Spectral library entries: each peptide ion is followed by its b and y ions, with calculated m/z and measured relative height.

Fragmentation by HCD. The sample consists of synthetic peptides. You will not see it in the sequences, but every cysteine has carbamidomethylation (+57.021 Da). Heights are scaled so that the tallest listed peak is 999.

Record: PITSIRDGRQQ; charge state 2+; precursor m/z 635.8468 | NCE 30
147.076	849	y1+
211.144	370	b2+
275.135	150	y2+
312.192	170	b3+
480.254	110	y8++
488.258	999	y4+
498.783	490	b9++
530.778	110	y9++
562.812	300	b10++
603.284	260	y5+
668.409	240	b6+
783.436	859	b7+
1060.549	330	y9+

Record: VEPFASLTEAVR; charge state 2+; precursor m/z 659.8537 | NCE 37
175.119	180	y1+
229.118	150	b2+
274.187	20	y2+
326.171	20	b3+
345.224	130	y3+
474.267	80	y4+
545.798	60	y10++
575.315	290	y5+
688.399	200	y6+
775.431	599	y7+
846.468	999	y8+
993.536	509	y9+
1090.589	400	y10+

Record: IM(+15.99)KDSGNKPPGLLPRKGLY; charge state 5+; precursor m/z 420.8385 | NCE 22
182.081	444	y1+
252.628	166	b4++
261.127	55	b2+
329.836	222	b9+++
367.221	55	y6++
404.248	999	y11+++
445.724	222	b8++
456.583	55	b13+++
484.961	111	y13+++
503.968	222	y14+++
508.816	222	y9++
532.979	389	y15+++
557.343	888	y10++
602.673	111	b17+++
605.869	943	y11++
627.829	222	b12++
733.436	166	y6+

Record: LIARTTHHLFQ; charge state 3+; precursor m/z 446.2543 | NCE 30
147.076	549	y1+
227.175	50	b2+
294.145	200	y2+
397.238	30	b7++
407.229	10	y3+
465.767	999	b8++
522.309	400	b9++
544.288	50	y4+
555.794	400	y9++
595.843	140	b10++
612.336	270	y10++
793.468	420	b7+
930.527	60	b8+

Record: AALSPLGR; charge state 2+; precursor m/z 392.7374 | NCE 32
143.081	300	b2+
175.119	180	y1+
221.642	420	y4++
232.140	80	y2+
256.166	100	b3+
265.158	40	y5++
343.198	40	b4+
345.224	120	y3+
442.277	999	y4+
529.309	989	y5+
642.393	529	y6+
713.430	60	y7+

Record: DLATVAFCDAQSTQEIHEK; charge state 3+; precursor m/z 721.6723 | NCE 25
147.113	20	y1+
207.111	20	y3++
229.118	340	b2+
300.155	180	b3+
401.203	110	b4+
413.214	100	y3+
500.271	20	b5+
526.298	60	y4+
655.341	30	y5+
723.320	150	y12++
783.400	30	y6+
796.854	370	y13++
832.373	999	y14++
881.907	390	y15++
884.447	40	y7+
932.431	559	y16++
967.949	500	y17++
971.479	90	y8+
1099.538	30	y9+
1170.575	40	y10+
1285.602	40	y11+

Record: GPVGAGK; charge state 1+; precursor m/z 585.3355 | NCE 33
147.113	110	y1+
155.081	250	b2+
204.134	300	y2+
254.150	140	b3+
275.171	300	y3+
311.171	130	b4+
332.193	999	y4+
382.208	310	b5+
431.261	80	y5+
439.230	140	b6+
528.314	120	y6+

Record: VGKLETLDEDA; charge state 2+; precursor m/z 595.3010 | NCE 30
157.097	100	b2+
205.082	999	y2+
285.192	140	b3+
334.124	110	y3+
398.276	250	b4+
428.742	240	b8++
449.151	120	y4+
493.264	140	b9++
527.319	509	b5+
550.777	220	b10++
562.235	50	y5+
628.366	320	b6+
663.283	70	y6+
741.451	450	b7+
792.326	30	y7+
856.477	529	b8+
985.520	290	b9+
1033.505	50	y9+
1090.526	160	y10+
1100.547	140	b10+

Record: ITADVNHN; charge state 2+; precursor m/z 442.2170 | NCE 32
215.139	300	b2+
270.120	859	y2+
384.163	460	y3+
483.231	180	y4+
598.258	420	y5+
669.295	999	y6+
770.343	829	y7+

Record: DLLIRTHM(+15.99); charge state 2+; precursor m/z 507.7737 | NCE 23
166.053	519	y1+
229.118	619	b2+
303.112	110	y2+
337.176	100	y5++
342.202	440	b3+
393.718	729	y6++
404.160	100	y3+
425.251	320	b7++
450.260	569	y7++
455.286	40	b4+
560.261	500	y4+
611.388	120	b5+
673.345	999	y5+
712.435	140	b6+
786.429	779	y6+
849.494	679	b7+